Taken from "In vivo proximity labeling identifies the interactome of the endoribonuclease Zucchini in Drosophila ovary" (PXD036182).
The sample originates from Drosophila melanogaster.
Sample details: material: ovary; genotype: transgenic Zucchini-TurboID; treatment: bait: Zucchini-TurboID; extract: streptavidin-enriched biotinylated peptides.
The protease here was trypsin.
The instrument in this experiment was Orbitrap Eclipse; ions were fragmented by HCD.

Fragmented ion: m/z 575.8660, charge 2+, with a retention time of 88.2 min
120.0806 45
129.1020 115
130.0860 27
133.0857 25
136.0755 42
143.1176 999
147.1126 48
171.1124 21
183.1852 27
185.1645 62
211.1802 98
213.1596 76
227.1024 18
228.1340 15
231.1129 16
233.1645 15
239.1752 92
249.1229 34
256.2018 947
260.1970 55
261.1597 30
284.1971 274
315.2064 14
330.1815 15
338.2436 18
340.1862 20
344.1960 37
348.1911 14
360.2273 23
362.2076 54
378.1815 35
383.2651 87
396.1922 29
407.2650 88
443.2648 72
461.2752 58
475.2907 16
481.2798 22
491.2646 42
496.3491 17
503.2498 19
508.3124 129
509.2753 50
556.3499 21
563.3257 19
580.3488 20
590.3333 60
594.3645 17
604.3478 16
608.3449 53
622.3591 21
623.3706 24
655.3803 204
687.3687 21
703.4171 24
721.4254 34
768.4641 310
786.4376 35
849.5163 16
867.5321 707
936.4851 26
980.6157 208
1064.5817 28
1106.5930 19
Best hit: (cam)-LLVLFTFLK (moderate, 80%) / other (very low, 20%)
Neutral mass: 1149.717 Da
Peak annotations: 120.08 = imm(F), 129.10 = y1-H2O, 130.09 = y1-NH3, 143.12 = a1, 147.11 = y1, 171.11 = b1, 185.16 = internal LV-CO, 213.16 = internal LV, 231.11 = internal FT-H2O, 233.16 = internal LF-CO, 249.12 = internal FT, 256.20 = a2, 260.20 = y2, 261.16 = internal LF, 284.20 = b2, 344.20 = internal LFT-H2O, 360.23 = internal VLF, 362.21 = internal LFT, 378.18 = internal FTF-H2O, 383.27 = b3, 396.19 = internal FTF, 407.27 = y3, 461.28 = internal VLFT, 496.35 = b4, 508.31 = y4, 509.28 = internal LFTF, 655.38 = y5, 768.46 = y6, 849.52 = y7-H2O, 867.53 = y7, 980.62 = y8